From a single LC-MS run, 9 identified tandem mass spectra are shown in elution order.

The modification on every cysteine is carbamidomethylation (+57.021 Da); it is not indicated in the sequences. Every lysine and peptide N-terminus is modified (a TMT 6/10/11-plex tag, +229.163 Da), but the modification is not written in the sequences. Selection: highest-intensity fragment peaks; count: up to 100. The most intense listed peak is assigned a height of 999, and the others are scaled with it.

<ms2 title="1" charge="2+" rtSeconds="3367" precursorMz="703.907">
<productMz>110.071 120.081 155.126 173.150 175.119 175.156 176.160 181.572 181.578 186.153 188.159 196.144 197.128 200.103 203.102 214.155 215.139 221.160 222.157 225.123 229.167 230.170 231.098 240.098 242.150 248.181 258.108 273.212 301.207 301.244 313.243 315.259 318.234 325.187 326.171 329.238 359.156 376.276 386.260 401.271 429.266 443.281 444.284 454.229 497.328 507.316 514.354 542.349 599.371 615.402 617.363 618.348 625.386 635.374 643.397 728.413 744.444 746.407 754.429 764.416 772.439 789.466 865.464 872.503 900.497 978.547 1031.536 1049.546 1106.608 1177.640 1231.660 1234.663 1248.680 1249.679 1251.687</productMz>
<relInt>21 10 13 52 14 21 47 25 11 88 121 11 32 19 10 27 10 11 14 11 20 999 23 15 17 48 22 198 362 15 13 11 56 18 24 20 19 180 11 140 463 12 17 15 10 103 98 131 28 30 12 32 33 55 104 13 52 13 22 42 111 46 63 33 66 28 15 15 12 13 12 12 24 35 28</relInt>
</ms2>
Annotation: 230.170 = whole tag, 429.266 = b2, 301.207 = b1, 273.212 = a1, 376.276 = y1, 401.271 = a2, 542.349 = b3, 772.439 = b5, 643.397 = b4, 507.316 = y2, 514.354 = a3, 900.497 = b6, 865.464 = y5, 635.374 = y3, 744.444 = a5, 764.416 = y4, 625.386 = b4-18, 872.503 = a6, 197.128 = int. LT-18, 618.348 = y3-17, 615.402 = a4, 978.547 = y6, 214.155 = int. QL-28, 231.098 = int. TE, 258.108 = int. EQ, 754.429 = b5-18, 359.156 = int. TEQ, 242.150 = int. QL, 240.098 = int. EQ-18, 1031.536 = b7, 746.407 = y4-18, 1106.608 = y7, 617.363 = y3-18, 203.102 = int. TE-28, 215.139 = int. LT
Peptide: AQLTEQMK 0.99
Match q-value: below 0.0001

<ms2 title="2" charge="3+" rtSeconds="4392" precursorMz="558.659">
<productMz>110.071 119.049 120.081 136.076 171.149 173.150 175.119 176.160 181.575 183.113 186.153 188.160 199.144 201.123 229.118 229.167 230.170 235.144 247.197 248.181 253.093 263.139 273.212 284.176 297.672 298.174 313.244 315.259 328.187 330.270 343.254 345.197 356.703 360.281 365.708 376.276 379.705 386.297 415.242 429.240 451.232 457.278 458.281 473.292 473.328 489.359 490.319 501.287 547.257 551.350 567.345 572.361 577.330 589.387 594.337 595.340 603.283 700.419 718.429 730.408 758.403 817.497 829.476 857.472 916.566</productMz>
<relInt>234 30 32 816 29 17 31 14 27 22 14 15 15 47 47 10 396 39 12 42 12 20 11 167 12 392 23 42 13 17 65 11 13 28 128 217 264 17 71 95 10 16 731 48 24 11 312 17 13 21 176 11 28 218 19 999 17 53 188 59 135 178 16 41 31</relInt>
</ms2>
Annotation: 595.340 = b3, 136.076 = imm Y, 458.281 = b2, 230.170 = whole tag, 298.174 = b3^2+, 490.319 = y2, 379.705 = b4^2+, 110.071 = imm H, 589.387 = y3, 376.276 = y1, 718.429 = y4, 817.497 = y5, 567.345 = a3, 758.403 = b4, 429.240 = b5^2+, 343.254 = b1, 730.408 = a4, 700.419 = y4-18, 473.292 = y2-17, 229.118 = int. VE, 201.123 = int. VE-28, 315.259 = a1, 857.472 = b5, 235.144 = int. YV-28, 916.566 = y6, 171.149 = int. VV-28, 577.330 = b3-18, 263.139 = int. YV, 829.476 = a5, 199.144 = int. VV, 328.187 = int. VVE, 253.093 = int. DH, 572.361 = y3-17
Peptide: IDHYVVEVNK 0.99
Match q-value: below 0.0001

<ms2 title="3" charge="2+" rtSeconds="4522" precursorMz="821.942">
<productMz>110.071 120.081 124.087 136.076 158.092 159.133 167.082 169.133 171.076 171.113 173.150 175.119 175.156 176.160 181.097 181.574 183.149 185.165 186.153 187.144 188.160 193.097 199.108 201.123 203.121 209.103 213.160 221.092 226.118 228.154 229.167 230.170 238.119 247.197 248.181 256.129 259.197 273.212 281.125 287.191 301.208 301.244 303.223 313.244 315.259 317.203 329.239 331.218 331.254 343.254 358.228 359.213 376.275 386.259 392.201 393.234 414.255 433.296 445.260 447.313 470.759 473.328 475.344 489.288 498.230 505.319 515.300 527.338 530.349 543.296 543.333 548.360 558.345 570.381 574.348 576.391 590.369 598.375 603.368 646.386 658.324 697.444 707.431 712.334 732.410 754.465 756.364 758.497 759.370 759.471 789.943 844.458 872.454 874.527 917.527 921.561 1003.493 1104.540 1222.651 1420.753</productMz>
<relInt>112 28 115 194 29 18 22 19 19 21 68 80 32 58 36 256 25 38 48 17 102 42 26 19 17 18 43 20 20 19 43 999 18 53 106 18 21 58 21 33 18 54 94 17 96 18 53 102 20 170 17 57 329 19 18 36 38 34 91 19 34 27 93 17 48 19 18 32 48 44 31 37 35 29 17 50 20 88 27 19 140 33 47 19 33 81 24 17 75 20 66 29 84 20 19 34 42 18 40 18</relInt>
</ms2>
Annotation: 230.170 = whole tag, 376.275 = y1, 658.324 = b4-64, 331.218 = b1, 303.223 = a1, 475.344 = y2, 872.454 = b6-64, 759.370 = b5-64, 789.943 = precursor-64^2+, 576.391 = y3, 707.431 = y4, 543.296 = b3-64, 1003.493 = b7-64, 414.255 = b2-64, 921.561 = y6, 1104.540 = b8-64
Peptide: TM[Oxidation]EDTLMTVK 0.90
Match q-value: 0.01

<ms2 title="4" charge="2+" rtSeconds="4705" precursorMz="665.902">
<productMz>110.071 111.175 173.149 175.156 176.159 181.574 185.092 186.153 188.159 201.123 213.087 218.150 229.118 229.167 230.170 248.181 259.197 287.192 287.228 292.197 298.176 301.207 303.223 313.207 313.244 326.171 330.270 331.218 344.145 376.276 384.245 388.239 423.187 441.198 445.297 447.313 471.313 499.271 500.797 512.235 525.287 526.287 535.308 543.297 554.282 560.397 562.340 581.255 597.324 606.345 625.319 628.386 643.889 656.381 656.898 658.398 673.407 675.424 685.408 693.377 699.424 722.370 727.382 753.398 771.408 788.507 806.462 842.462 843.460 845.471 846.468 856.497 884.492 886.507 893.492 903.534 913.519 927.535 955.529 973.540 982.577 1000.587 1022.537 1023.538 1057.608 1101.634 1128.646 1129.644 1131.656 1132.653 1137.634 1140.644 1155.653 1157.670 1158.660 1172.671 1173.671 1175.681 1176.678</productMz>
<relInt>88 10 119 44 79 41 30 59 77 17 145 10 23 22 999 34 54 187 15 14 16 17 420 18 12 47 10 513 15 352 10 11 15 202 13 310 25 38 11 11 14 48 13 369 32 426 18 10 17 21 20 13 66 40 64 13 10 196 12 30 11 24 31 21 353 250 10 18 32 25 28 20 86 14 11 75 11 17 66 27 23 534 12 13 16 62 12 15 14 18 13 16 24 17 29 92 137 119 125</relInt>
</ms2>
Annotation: 230.170 = whole tag, 1000.587 = y7, 331.218 = b1, 560.397 = y3, 303.223 = a1, 543.297 = b3, 771.408 = b5, 376.276 = y1, 447.313 = y2, 788.507 = y5, 441.198 = int. PDID, 675.424 = y4, 213.087 = int. PD, 884.492 = b6, 903.534 = y6, 955.529 = b7, 656.898 = precursor-18^2+, 326.171 = int. PDI, 656.381 = b4, 554.282 = int. PDIDL, 185.092 = int. PD-28, 229.118 = int. DI, 982.577 = y7-18, 753.398 = b5-18, 856.497 = a6, 625.319 = int. PDIDLA, 201.123 = int. DI-28, 927.535 = a7, 344.145 = int. DID, 886.507 = y6-17, 525.287 = b3-18, 628.386 = a4, 658.398 = y4-17, 500.797 = y7^2+
Peptide: TPDIDLAK 0.99
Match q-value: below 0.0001

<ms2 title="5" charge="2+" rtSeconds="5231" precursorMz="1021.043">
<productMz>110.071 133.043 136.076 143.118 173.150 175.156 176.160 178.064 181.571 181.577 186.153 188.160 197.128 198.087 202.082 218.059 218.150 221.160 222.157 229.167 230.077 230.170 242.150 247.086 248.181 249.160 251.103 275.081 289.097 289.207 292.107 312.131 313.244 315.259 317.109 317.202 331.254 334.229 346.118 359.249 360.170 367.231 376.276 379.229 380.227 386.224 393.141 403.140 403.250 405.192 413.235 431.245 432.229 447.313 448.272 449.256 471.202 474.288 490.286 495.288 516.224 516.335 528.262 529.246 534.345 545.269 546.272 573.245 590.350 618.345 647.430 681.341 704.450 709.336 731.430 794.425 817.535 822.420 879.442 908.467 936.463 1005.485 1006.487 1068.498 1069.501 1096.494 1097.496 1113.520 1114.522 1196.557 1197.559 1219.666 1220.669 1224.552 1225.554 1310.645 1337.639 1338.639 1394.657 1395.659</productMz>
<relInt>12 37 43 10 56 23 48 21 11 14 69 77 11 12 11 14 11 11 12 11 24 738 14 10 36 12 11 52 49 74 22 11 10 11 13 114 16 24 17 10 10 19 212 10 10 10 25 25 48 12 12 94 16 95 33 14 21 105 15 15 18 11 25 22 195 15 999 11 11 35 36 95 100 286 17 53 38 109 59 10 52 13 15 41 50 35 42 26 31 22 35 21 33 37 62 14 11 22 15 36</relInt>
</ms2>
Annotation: 546.272 = b3, 230.170 = whole tag, 709.336 = b4, 376.276 = y1, 534.345 = y3, 317.202 = b1, 822.420 = b5, 704.450 = y5, 447.313 = y2, 681.341 = a4, 431.245 = b2, 289.207 = a1, 879.442 = b6, 794.425 = a5, 275.081 = int. GGC, 936.463 = b7, 1069.501 = a8 isotope, 289.097 = int. CQ, 403.250 = a2, 136.076 = imm Y, 1097.496 = b8 isotope, 1068.498 = a8, 817.535 = y6, 1224.552 = b9, 133.043 = imm C(cam), 647.430 = y4, 1096.494 = b8, 403.140 = int. GGCQ, 393.141 = int. NDY, 528.262 = b3-18, 230.077 = int. ND, 529.246 = b3-17, 1196.557 = a9, 1219.666 = y10, 346.118 = int. GCQ, 1394.657 = b11, 218.059 = int. GC, 242.150 = int. QL, 413.235 = b2-18, 202.082 = int. ND-28, 1337.639 = b10, 516.335 = y3-18, 908.467 = a7, 359.249 = y1-17
Peptide: SNDYIGGCQLGISAK 0.99
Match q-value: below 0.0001

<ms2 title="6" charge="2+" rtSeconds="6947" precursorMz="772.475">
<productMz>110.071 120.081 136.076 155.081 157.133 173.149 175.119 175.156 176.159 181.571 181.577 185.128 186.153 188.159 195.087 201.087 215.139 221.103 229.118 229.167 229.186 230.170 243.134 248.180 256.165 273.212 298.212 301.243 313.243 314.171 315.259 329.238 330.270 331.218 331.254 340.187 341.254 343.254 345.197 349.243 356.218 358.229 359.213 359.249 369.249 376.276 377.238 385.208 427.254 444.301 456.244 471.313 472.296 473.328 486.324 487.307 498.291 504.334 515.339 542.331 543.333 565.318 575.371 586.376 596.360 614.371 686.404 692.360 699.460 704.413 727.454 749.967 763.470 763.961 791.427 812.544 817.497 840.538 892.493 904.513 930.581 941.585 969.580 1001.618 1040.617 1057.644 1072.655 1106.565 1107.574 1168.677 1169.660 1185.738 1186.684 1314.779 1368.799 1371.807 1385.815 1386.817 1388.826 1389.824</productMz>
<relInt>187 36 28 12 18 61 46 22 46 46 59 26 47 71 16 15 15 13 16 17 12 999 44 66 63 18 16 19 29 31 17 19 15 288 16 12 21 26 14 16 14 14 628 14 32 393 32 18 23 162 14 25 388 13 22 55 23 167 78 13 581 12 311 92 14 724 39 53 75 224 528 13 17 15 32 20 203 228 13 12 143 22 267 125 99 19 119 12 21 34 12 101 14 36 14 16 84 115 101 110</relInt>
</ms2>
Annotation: 230.170 = whole tag, 614.371 = b4, 359.213 = b1, 543.333 = b3, 727.454 = b5, 376.276 = y1, 472.296 = b2, 575.371 = y3, 331.218 = a1, 969.580 = b7, 840.538 = b6, 704.413 = y4, 817.497 = y5, 504.334 = y2, 444.301 = a2, 930.581 = y6, 1001.618 = y7, 1072.655 = y8, 1185.738 = y9, 1040.617 = b8, 586.376 = a4, 515.339 = a3, 699.460 = a5, 256.165 = int. LAA, 487.307 = y2-17, 243.134 = int. LE, 686.404 = y4-18, 1168.677 = b9, 369.249 = int. LAAL, 314.171 = int. LEA, 185.128 = int. LA, 427.254 = int. ALLE, 941.585 = a7, 486.324 = y2-18, 812.544 = a6, 157.133 = int. LA-28, 763.470 = precursor-18^2+, 298.212 = int. ALL, 763.961 = precursor-17^2+, 215.139 = int. LE-28, 201.087 = int. EA, 596.360 = b4-18, 356.218 = int. LLE, 359.249 = y1-17
Peptide: ELAALLEAQK 0.99
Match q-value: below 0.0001

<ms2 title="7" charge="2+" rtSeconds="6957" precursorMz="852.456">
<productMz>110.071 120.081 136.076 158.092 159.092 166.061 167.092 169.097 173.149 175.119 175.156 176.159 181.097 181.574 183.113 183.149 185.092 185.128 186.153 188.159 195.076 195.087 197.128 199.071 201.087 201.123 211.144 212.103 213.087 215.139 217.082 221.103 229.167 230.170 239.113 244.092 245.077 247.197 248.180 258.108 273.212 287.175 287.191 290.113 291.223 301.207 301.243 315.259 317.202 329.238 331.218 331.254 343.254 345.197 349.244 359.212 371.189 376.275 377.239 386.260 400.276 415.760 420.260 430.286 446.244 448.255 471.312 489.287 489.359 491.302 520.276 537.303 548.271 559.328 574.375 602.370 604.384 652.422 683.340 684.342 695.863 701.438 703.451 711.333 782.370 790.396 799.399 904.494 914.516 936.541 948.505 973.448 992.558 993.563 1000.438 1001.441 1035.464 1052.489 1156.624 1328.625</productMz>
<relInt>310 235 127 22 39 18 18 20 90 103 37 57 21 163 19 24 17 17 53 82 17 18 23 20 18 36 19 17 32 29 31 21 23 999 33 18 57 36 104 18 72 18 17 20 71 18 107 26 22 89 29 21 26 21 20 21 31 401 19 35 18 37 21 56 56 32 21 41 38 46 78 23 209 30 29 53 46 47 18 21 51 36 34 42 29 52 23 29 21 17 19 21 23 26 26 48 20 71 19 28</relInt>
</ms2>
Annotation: 230.170 = whole tag, 376.275 = y1, 120.081 = imm F, 136.076 = imm Y, 301.243 = a1, 329.238 = b1, 1052.489 = b7, 430.286 = b2, 790.396 = b5, 652.422 = y3, 489.359 = y2, 914.516 = y5, 1035.464 = b7-17
Peptide: VTMNDFDYLK 0.99
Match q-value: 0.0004

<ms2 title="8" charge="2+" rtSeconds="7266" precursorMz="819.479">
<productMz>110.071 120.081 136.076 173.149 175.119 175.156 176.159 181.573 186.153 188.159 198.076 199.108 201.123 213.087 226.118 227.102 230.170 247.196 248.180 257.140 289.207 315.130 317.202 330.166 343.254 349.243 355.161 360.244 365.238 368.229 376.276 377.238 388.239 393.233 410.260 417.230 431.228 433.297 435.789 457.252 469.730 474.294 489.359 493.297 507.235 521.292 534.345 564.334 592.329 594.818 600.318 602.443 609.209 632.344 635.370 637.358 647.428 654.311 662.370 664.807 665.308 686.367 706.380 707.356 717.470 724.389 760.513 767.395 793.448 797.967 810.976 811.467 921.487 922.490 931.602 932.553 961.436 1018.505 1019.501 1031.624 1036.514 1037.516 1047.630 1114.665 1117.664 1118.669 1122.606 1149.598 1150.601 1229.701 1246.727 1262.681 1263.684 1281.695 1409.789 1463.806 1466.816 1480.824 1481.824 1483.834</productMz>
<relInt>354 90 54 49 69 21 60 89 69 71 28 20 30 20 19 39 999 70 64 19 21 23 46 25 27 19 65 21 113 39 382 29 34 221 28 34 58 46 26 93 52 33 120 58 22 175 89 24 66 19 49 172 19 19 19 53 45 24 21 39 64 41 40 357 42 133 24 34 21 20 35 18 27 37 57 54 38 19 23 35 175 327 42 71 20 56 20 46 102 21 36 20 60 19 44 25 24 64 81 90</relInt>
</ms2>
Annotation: 230.170 = whole tag, 376.276 = y1, 707.356 = b4, 393.233 = b1, 521.292 = b2, 1036.514 = b7, 602.443 = y3, 489.359 = y2, 365.238 = a1, 592.329 = b3, 493.297 = a2, 931.602 = y6, 136.076 = imm Y, 1149.598 = b8, 717.470 = y4, 921.487 = b6, 330.166 = int. DIT, 564.334 = a3, 315.130 = int. QAD, 1019.501 = b7-18 isotope, 1117.664 = y8, 1262.681 = b9, 1018.505 = b7-18
Peptide: YQADITDLLK 0.99
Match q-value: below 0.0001
Likely interfering peptide: IMYSHLVDYFPEYDGPQR (3+, m/z 820.40): 175.119 = y1, 457.252 = y4, 474.294 = b2, 637.358 = b3, 724.389 = b4, 961.436 = y8

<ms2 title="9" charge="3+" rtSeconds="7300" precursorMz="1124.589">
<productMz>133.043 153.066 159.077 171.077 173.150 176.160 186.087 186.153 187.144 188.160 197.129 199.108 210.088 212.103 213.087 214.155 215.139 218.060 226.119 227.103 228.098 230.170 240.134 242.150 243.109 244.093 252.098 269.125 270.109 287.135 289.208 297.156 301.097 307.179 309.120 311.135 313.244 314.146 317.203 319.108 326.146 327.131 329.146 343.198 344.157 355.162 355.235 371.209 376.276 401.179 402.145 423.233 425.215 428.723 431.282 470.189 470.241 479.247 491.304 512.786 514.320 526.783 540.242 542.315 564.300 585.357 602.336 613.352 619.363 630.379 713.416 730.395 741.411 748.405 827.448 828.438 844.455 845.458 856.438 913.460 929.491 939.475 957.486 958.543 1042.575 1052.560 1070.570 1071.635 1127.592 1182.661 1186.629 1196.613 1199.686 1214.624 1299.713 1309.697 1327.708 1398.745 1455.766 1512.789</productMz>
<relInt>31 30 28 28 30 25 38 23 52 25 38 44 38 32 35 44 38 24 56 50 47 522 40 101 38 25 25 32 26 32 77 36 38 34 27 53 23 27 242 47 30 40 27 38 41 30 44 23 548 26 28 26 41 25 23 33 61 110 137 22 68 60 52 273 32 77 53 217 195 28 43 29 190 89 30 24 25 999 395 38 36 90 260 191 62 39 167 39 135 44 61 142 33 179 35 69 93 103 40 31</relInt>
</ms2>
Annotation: 845.458 = y5, 376.276 = y1, 230.170 = whole tag, 856.438 = b6, 542.315 = b3, 957.486 = b7, 317.203 = b1, 613.352 = b4, 619.363 = y3, 958.543 = y6, 741.411 = b5, 1214.624 = b10, 1070.570 = b8, 1196.613 = b10-18, 491.304 = y2, 1127.592 = b9, 1398.745 = b12, 242.150 = int. IQ, 1327.708 = b11, 939.475 = b7-18, 748.405 = y4, 585.357 = a4, 289.208 = a1, 1309.697 = b11-18, 514.320 = a3, 1042.575 = a8, 1186.629 = a10, 226.119 = int. PQ, 602.336 = y3-17, 187.144 = int. TL-28, 540.242 = int. PQAQD, 227.103 = int. PE, 319.108 = int. TGC, 1182.661 = y8-17, 355.235 = int. IQL, 199.108 = int. PE-28, 214.155 = int. IQ-28, 713.416 = a5, 344.157 = int. GGQT, 425.215 = int. PQAQ, 1455.766 = b13, 1071.635 = y7, 1052.560 = b8-18, 301.097 = int. TGC-18, 186.087 = int. GQ, 343.198 = int. TIQ, 243.109 = int. GGQ, 197.129 = int. TL-18, 215.139 = int. TL, 297.156 = int. PQA, 929.491 = a7, 1299.713 = a11, 470.189 = int. PEQD, 1199.686 = y8, 269.125 = int. GQT-18, 287.135 = int. GQT, 133.043 = imm C(cam), 1512.789 = b14, 355.162 = int. PEQ, 827.448 = y5-18, 730.395 = y4-18, 159.077 = int. TG, 314.146 = int. AGGQ, 423.233 = y5^2+, 244.093 = int. QD, 828.438 = y5-17, 218.060 = int. GC
Peptide: SPQAQDTLGSLAGGQTGCTIQLLPEQDK 0.99
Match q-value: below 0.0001

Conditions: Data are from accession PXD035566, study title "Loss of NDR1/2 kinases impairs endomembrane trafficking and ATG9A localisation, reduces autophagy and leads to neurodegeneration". The sample is from Mus musculus. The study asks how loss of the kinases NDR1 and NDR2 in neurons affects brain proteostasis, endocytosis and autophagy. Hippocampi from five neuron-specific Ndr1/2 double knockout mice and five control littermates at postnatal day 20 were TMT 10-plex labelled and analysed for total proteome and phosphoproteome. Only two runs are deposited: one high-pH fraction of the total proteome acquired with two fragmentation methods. Sample conditions: strain: C57BL/6J background; material: hippocampus; time: postnatal day 20; extract: total proteome (phospho-enrichment flow-through), high-pH reversed-phase fraction; tmt mix: 5 control and 5 Ndr1/2 double knockout hippocampi; fraction: high-pH fraction 4. Cleaved with trypsin. MS/MS on Orbitrap Eclipse, fragmentation by HCD.